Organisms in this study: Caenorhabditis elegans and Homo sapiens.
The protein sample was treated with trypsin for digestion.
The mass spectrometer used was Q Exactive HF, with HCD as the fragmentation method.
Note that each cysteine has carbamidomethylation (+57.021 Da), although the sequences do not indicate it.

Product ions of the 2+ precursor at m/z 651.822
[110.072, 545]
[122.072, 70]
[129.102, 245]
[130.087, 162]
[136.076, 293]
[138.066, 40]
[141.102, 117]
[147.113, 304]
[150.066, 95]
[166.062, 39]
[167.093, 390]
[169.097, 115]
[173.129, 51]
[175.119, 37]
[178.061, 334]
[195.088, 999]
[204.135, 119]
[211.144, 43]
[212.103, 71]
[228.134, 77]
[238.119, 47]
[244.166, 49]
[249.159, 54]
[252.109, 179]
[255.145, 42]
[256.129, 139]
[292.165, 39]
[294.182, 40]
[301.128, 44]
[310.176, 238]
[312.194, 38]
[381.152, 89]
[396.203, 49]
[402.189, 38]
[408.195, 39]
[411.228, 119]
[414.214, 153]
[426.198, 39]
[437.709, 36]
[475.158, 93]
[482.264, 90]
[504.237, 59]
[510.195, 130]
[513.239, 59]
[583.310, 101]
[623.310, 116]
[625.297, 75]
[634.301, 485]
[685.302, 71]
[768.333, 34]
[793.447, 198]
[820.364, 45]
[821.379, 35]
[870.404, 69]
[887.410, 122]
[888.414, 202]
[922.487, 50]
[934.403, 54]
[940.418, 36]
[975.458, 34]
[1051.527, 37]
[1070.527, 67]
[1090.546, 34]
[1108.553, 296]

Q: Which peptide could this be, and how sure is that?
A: GHGEEPLTATYK
Estimated confidence: very high, 99%

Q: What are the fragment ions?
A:
- y1 +K, 147.113
- y2 +Y, 310.176
- y3 +T, 411.228
- y4 +A, 482.264
- y5 +T, 583.310
- y7 +PL, 793.447
- y8 +E, 922.487
- y9 +E, 1051.527
- y10 +G, 1108.553
- y11^2+ +H, 623.310
- b2 +GH, 195.088
- b3 +G, 252.109
- b4 +E, 381.152
- b5 +E, 510.195
- b8 +PLT, 821.379
- y1-H2O, 129.102
- y1-NH3, 130.087
- y2-H2O, 292.165
- y10-H2O, 1090.546
- b8-H2O^2+, 402.189
- b9-H2O^2+, 437.709
- b10-H2O, 975.458
- a2, 167.093
- internal PL, 211.144
- internal PLT-H2O, 294.182
- internal PLT, 312.194
- immonium H, 110.072
- immonium Y, 136.076

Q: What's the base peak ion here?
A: The peak at m/z 195.088 is the ion b2, which here means the first 2 residues (GH), charge 1+.

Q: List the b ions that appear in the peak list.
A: b2, b3, b4, b5 and b8.

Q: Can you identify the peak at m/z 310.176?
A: At m/z 310.176: y2, corresponding to the last 2 residues (YK), charge 1+.

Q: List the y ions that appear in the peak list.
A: y1, y2, y3, y4, y5, y7, y8, y9, y10 and y11.